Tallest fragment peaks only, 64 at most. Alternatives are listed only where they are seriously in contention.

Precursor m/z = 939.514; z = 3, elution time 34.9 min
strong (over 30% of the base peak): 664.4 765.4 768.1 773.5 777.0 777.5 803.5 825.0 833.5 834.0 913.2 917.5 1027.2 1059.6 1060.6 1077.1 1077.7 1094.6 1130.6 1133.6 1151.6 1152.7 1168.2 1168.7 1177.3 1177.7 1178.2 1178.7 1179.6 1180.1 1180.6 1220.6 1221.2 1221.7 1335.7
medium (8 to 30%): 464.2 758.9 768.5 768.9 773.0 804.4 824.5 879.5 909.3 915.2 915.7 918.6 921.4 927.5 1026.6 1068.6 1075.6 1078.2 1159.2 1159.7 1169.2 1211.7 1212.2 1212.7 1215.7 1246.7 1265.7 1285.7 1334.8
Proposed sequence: LINALERPTSGTVTVLGTDITSLSETK, highly likely
Molecular formula: C121H210N32O44 | Monoisotopic mass: 2815.5179 Da | Matched intensity: 25% | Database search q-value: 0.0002 | Source protein: Methionine import ATP-binding protein MetN (metN, Q8G5P8)
Ion assignments: 1151.6: y11; 664.4: y6; 1177.3: b23++; 1077.1: b21++; 765.4: y7; 777.0: b15++; 1094.6: y10; 1220.6: b24++; 1335.7: b26++; 464.2: y4; 1211.7: b24-H2O++; 1246.7: y12-H2O; 1334.8: b13-H2O; 1026.6: b20++

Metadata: Organisms in this study: Bifidobacterium longum subsp. infantis and Bifidobacterium longum subsp. infantis ATCC 15697 = JCM 1222 = DSM 20088. The study tests whether Bifidobacterium longum subsp. infantis can use the nitrogen in N-acetylglucosamine (NAG), an amino sugar residue of human milk oligosaccharides, as a nitrogen source. The type strain was grown in modified MRS with complex nitrogen, L-cysteine only, or L-cysteine plus NAG, in triplicate. Some cultures carried 15N-labeled NAG or 15N-labeled L-cysteine so that incorporation into the proteome could be tracked and compared. Sample conditions: strain: ATCC 15697 (UMA 272); material: cells; medium: modified MRS with L-cysteine 0.03% only; time: mid-exponential phase. Proteolytic enzyme: trypsin. Acquisition instrument: Orbitrap Fusion. Fragment tolerance: 0.5 m/z.